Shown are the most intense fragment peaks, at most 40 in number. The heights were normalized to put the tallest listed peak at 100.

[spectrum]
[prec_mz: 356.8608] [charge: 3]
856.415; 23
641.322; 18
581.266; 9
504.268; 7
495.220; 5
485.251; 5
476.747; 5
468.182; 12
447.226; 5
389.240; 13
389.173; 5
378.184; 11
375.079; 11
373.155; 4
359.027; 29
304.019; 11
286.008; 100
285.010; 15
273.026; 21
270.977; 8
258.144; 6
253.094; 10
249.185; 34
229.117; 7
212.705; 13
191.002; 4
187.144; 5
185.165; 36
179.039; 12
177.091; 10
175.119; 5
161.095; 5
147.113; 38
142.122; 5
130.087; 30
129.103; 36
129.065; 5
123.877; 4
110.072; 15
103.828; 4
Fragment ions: 147.113 is y(1); 389.240 is y(3); 504.268 is y(4); 641.322 is y(5); 378.184 is y(6)++; 856.415 is y(7); 485.251 is y(8)++; 129.103 is y(1)-H2O; 130.087 is y(1)-NH3; 258.144 is y(2)-H2O; 476.747 is y(8)-NH3++; 185.165 is a(2); 468.182 is TNHD internal; 495.220 is HDLE internal; 110.072 is immonium H
Plausible peptides:
* VLTNHDLEK	almost certain, 99%
Modified residues: none
Calculated mass: 1067.5611 Da
Cleavages seen: 7 of 8
Protein: Beta-ketoacyl-[acyl-carrier-protein] synthase III 1 (fabHA, O34746)
Species: Bacillus subtilis
Observed mass: 1067.561 Da

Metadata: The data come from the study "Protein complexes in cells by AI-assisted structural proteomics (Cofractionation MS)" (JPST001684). The origin of the sample is Bacillus subtilis subsp. subtilis str. 168. Conditions of this sample: strain: 168. Digestion was done with trypsin. MS used: Q Exactive.